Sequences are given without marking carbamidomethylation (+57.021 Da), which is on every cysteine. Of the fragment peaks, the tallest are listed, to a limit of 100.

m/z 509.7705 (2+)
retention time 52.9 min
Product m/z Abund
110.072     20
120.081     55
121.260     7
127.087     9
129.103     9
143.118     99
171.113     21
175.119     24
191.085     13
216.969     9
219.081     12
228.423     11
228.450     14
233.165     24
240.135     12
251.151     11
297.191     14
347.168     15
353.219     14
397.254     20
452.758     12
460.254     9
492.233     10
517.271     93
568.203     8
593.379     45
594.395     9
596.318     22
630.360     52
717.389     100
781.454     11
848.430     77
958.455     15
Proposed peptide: GIMSLGIGDR, 0.99
Chemical formula: C42H75N13O14S | Calculated mass: 1017.5277 Da | Error: -1.2 ppm | Backbone bonds with an ion: 7 of 9 | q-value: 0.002 | Stretches of unproven order: G1-I2, G8-D9
Fragment matches: [(143.118, "a2"), (171.113, "b2"), (175.119, "y1"), (191.085, "MS-CO internal"), (219.081, "MS internal"), (347.168, "y3"), (460.254, "y4"), (517.271, "y5"), (630.360, "y6"), (717.389, "y7"), (848.430, "y8")]

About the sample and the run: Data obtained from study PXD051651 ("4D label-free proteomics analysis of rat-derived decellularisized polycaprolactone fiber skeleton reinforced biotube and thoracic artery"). The sample was taken from Rattus norvegicus. Recorded for this sample: material: decellularized polycaprolactone fiber reinforced biotube. The peptides result from digestion with trypsin. Fragmentation: HCD; instrument: Orbitrap Fusion.